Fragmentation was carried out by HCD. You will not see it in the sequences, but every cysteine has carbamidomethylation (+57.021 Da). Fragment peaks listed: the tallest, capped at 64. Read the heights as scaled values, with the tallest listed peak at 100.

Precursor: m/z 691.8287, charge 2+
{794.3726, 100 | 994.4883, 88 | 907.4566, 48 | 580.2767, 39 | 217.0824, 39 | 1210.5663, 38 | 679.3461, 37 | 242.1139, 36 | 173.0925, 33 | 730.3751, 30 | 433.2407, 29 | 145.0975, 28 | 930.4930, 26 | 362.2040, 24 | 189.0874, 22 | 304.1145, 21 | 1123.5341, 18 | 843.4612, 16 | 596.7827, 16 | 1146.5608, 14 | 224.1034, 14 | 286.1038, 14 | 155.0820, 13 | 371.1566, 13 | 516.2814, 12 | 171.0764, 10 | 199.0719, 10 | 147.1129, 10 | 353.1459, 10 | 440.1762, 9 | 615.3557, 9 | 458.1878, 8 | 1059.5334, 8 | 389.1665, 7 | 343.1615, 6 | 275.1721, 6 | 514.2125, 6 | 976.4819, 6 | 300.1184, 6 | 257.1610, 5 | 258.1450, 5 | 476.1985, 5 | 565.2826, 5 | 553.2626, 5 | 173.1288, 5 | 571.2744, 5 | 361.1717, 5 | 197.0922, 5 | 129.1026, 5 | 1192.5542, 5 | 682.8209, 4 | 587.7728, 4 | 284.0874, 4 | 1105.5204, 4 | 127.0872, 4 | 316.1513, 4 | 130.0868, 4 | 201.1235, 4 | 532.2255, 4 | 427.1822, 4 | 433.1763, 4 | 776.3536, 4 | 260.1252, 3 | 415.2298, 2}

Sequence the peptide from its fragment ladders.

The precursor sits at m/z 691.8287 with charge 2+, so the neutral mass is 1381.643 Da.

y series, C-terminal residue first, counted from water plus a proton (19.018):
y1 147.1129: +128.0951 = K
y2 275.1721: +128.0592 = Q
y3 362.2040: +87.0319 = S
y4 433.2407: +71.0367 = A
y5 580.2767: +147.0360 = M(+15.99)
y6 679.3461: +99.0694 = V
y7 794.3726: +115.0265 = D
y8 907.4566: +113.0840 = L/I
y9 994.4883: +87.0317 = S
y10 1123.5341: +129.0458 = E
y11 1210.5663: +87.0322 = S
Mass difference, last y ion to MH+: 172.08 = maybe A + T; order not shown

Series: b; read from: N-terminus; start: a proton (1.007):
b2 173.0925: +172.0852 = maybe A + T; order not shown
b3 260.1252: +87.0327 = S
b4 389.1665: +129.0413 = E
b5 476.1985: +87.0320 = S

Putting the steps together: (172.0852 Da)SESLDVM[+15.9949]ASQK. This is not a full sequence. I and L are not distinguished.

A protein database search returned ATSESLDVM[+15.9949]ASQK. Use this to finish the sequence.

The gap of 172.0852 is AT, calculated 172.085.
Total: 1381.640 Da calculated, 1381.643 Da from the precursor.

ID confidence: very strong, 99%
Ions assigned: y1-H2O (129.10), y1-NH3 (130.09), a2 (145.10), y1 (147.11), b2-H2O (155.08), int. TS-H2O (171.08), b2 (173.09), int. SL-CO (173.13), int. TS (189.09), int. SE-H2O (199.07), int. SL (201.12), int. SE (217.08), b3-H2O (242.11), y2-H2O (257.16), y2-NH3 (258.15), b3 (260.13), y2 (275.17), int. SES-H2O (286.10), int. SES (304.11), int. SLD (316.15), a4 (361.17), y3 (362.20), b4-H2O (371.16), b4 (389.17), y4-H2O (415.23), int. DVM[+15.9949]A (433.18), y4 (433.24), b5-H2O (458.19), b5 (476.20), y5-CH4SO (516.28), y10-H2O++ (553.26), b6-H2O (571.27), y5 (580.28), y11-H2O++ (596.78), y6 (679.35), precursor-H2O++ (682.82), y7-CH4SO (730.38), y7 (794.37), y8-CH4SO (843.46), y8 (907.46), y9-CH4SO (930.49), y9-H2O (976.48), y9 (994.49), y10-CH4SO (1059.53), y10-H2O (1105.52), y10 (1123.53), y11-CH4SO (1146.56), y11-H2O (1192.55), y11 (1210.57)